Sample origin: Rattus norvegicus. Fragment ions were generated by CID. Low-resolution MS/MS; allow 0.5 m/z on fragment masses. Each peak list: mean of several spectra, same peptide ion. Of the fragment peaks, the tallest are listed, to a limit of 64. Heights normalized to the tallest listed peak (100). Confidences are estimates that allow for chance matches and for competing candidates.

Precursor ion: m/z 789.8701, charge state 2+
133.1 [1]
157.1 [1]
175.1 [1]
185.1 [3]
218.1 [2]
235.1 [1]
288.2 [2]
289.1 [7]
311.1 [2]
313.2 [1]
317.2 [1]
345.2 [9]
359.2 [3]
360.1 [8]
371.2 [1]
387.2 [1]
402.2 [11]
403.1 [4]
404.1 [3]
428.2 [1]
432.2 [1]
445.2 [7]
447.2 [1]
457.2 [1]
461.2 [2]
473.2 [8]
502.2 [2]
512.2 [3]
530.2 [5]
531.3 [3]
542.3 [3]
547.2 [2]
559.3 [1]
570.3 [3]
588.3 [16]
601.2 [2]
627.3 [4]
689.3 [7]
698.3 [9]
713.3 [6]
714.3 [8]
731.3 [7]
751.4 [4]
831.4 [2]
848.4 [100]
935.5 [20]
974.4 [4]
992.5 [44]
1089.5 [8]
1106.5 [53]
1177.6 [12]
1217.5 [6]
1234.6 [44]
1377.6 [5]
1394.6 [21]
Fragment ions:
175.1: y1
185.1: b2
288.2: y2
317.2: a3
345.2: b3
402.2: b4 or y3
445.2: a5
473.2: b5
531.3: y4
588.3: y5
627.3: b7-17
698.3: y13(2+)
713.3: b8-18
714.3: b8-17
731.3: b8
751.4: y6
848.4: y7
935.5: y8
992.5: y9
1089.5: y10-17
1106.5: y10
1177.6: y11
1217.5: y12-17
1234.6: y12
1377.6: y13-17
1394.6: y13
Ranking:
  AIC[Carbamidomethyl]GANGSPYGENLR (99%)
Mods: carbamidomethylation on C3
Theoretical neutral mass: 1577.7256 Da
Share of listed intensity explained: 84%
Cleavages seen: 12 of 14